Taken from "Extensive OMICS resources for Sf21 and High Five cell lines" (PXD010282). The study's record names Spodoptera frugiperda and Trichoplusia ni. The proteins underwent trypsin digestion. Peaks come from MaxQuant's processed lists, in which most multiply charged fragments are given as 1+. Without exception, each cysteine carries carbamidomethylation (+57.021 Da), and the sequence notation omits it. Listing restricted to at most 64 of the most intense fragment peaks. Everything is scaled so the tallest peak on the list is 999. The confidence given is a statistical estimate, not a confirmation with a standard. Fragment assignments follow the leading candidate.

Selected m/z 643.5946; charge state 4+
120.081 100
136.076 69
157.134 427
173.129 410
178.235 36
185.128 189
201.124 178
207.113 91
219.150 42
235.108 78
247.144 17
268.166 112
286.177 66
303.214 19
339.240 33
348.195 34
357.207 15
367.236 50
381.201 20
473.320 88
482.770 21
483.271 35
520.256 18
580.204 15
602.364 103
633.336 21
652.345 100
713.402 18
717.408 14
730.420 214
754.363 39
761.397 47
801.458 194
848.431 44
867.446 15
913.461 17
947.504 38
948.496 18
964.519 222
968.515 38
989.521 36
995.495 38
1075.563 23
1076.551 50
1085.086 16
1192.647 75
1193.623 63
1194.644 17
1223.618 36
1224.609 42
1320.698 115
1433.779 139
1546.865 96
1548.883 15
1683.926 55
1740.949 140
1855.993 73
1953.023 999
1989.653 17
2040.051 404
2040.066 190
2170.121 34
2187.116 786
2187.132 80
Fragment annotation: Imm-F at 120.081 | Imm-Y at 136.076 | a2 at 157.134 | int(TV-28) at 173.129 | b2 at 185.128 | int(TV) at 201.124 | int(FS-28) at 207.113 | int(VF-28) at 219.150 | int(FS) at 235.108 | int(VF) at 247.144 | b3-18 at 268.166 | b3 at 286.177 | y2 at 303.214 | int(TVF) at 348.195 | y6-17^2 at 357.207 | b4-18 at 367.236 | y4 at 473.320 | y8^2 at 482.770 | int(PDGHL) at 520.256 | y5 at 602.364 | int(PDGHLL) at 633.336 | y11-17^2 at 652.345 | y6-17 at 713.402 | y6 at 730.420 | y7 at 801.458 | y8-17 at 947.504 | y8 at 964.519 | y17-17^2 at 968.515 | y9-18 at 1075.563 | y9-17 at 1076.551 | y10 at 1192.647 | y11 at 1320.698 | y12 at 1433.779 | y13 at 1546.865 | y14 at 1683.926 | y15 at 1740.949 | y16 at 1855.993 | y17 at 1953.023 | y18 at 2040.051 | b20 at 2170.121 | y19 at 2187.116
Proposed peptides:
1. AITVFSPDGHLLQVEYAQEAVRK, probability 99%
Modifications: none
Mass error: +0.0 ppm
Share of listed intensity explained: 87%
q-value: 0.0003
Precursor neutral mass: 2570.349 Da
Residues the ladder does not order: A1-I2, V14-E15, R22-K23